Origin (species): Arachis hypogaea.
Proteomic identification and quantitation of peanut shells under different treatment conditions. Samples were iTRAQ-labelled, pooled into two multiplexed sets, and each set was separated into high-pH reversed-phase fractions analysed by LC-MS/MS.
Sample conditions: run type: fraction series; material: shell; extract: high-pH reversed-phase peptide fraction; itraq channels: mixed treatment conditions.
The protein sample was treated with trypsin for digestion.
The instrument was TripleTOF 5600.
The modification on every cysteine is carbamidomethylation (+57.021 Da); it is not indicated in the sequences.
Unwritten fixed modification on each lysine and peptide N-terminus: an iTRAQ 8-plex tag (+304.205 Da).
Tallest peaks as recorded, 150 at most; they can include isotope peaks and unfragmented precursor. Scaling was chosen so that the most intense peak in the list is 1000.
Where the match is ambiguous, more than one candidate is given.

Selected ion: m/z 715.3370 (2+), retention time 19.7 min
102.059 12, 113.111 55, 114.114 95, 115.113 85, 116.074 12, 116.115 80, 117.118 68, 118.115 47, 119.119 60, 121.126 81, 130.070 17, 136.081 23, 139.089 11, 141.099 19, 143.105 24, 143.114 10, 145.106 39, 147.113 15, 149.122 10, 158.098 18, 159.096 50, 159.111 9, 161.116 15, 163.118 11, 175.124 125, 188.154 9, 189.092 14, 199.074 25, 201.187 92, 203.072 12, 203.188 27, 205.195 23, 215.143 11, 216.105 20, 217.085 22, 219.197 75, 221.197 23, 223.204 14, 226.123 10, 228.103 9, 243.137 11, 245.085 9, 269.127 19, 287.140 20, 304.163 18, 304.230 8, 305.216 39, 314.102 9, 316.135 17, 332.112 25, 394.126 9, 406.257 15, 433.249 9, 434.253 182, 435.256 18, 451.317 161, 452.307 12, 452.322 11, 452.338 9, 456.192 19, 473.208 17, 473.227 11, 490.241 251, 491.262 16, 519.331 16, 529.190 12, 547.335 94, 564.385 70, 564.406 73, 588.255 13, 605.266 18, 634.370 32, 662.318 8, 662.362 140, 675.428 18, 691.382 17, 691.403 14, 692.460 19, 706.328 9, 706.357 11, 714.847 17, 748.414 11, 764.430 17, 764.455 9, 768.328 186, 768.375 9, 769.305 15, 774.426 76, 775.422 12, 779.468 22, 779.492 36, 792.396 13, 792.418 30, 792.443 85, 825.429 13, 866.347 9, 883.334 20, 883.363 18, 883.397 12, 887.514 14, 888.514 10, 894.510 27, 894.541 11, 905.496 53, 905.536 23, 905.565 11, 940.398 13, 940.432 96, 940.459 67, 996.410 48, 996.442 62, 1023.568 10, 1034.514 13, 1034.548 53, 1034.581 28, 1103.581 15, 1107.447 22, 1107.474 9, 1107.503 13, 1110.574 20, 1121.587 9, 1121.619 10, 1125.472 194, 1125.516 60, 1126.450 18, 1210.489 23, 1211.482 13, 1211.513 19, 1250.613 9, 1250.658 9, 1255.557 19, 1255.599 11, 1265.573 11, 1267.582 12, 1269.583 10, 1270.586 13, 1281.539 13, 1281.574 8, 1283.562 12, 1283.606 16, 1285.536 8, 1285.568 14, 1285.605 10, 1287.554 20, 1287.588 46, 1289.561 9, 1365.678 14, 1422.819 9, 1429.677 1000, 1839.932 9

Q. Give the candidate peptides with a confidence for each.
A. ELDYDWER - confident, 99%

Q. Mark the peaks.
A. 304.163 y2, 490.241 y3, 605.266 y4, 768.328 y5, 883.363 y6, 996.442 y7, 434.253 b1, 547.335 b2, 662.362 b3, 825.429 b4, 940.459 b5, 1255.557 b7, 287.140 y2-NH3, 473.208 y3-NH3, 406.257 a1, 634.370 a3, 706.357 precursor-H2O++, 394.126 DYD internal, 113.111 reporter, 114.114 reporter, 115.113 reporter, 116.115 reporter, 117.118 reporter, 118.115 reporter, 119.119 reporter, 435.256 b1 isotope

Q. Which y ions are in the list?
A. y2, y3, y4, y5, y6 and y7.

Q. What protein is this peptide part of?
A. Carbamoyl phosphate synthase arginine-specific large chain, chloroplastic (Ahy_A08g039279, A0A445BW99), residues 505 to 512 (not unique: other genes encoding it, 1).

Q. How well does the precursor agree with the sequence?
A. The expected m/z is 715.3487, making the error -16.3 ppm.